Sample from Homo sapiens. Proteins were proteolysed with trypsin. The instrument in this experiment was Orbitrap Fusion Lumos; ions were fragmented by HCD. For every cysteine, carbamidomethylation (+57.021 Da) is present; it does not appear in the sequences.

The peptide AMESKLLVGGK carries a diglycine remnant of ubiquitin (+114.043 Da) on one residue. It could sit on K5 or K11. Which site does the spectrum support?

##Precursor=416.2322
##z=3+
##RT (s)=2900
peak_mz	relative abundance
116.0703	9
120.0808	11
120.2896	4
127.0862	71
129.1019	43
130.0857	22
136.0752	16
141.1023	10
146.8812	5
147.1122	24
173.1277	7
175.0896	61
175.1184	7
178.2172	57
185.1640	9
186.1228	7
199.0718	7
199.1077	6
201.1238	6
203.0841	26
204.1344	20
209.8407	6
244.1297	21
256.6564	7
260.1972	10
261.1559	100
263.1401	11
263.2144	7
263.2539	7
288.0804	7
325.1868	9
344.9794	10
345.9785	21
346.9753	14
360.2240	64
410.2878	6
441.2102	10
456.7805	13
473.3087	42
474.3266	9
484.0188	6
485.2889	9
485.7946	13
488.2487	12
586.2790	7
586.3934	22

Localized to K5: AMESK[GG]LLVGGK. Ion(s) y1 at 147.1122, y4 at 360.2240 and y5 at 473.3087: match for K5, no match for K11.

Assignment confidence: near certain
Assigned peaks: y1-H2O (129.1019); y1-NH3 (130.0857); y1 (147.1122); a2 (175.0896); y2-H2O (186.1228); b2 (203.0841); y2 (204.1344); y3-NH3 (244.1297); y3 (261.1559); y4 (360.2240); y5 (473.3087); y6 (586.3934)